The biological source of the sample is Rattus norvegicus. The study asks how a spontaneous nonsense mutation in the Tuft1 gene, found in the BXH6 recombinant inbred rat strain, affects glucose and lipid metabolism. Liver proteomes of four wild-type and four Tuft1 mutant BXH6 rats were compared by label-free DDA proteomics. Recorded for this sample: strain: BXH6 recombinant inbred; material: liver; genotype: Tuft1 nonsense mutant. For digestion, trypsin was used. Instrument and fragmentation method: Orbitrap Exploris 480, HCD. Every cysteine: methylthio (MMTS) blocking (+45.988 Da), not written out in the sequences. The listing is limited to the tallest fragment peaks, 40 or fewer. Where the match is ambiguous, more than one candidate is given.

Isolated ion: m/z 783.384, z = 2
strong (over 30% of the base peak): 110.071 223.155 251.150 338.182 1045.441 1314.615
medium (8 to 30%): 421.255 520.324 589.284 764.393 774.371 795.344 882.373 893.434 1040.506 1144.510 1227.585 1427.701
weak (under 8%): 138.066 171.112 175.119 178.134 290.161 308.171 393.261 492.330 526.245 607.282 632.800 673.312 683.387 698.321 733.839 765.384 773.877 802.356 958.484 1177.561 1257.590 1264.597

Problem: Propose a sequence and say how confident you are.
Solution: VAMSHFEPSEYIR (confidence 0.90)

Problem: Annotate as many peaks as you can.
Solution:
110.07,Imm-H
171.11,b2
175.12,y1
526.25,b5
589.28,y9++
632.80,y10++
673.31,b6
698.32,y11++
733.84,y12++
764.39,y6
774.37,precursor-H2O++
802.36,b7
893.43,y7
1040.51,y8
1177.56,y9
1264.60,y10
Probably mixed in: HIGLVYSGMGPDYR (2+, m/z 782.88): b2 251.15, b3 308.17, y2 338.18, b4 421.26, b5 520.32, y5 607.28, b6 683.39, y7 795.34, y8 882.37, b9 958.48, y9 1045.44, y10 1144.51, b12 1227.59, y11 1257.59, y12 1314.62, y13 1427.70